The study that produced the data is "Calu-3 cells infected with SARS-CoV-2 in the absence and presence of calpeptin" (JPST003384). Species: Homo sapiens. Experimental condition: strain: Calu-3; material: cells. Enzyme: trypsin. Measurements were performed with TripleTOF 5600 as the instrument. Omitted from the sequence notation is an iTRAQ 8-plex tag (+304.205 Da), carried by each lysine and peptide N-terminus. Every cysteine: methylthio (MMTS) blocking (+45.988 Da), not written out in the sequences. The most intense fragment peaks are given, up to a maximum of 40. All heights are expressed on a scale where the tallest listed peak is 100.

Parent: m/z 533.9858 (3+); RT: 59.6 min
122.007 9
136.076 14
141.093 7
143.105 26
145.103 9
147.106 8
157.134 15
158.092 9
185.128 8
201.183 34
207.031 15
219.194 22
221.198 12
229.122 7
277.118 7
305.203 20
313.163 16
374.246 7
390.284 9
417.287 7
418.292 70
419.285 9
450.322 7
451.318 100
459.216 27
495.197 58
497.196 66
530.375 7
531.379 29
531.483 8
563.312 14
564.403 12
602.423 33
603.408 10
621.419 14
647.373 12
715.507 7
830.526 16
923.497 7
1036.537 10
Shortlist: {"ILALDCGLK": "very high"}
Mods: only the fixed ones; Elemental formula: C57[13C]14H126N16[15N]2O18S2; Calculated mass: 1598.9349 Da; Cleavages seen: 8 of 8; Organism: Homo sapiens
Peak labels: 451.318 is y1 | 564.403 is y2 | 621.419 is y3 | 418.292 is b1 | 531.379 is b2 | 602.423 is b3 | 715.507 is b4 | 830.526 is b5 | 1036.537 is b7 | 603.408 is y3-H2O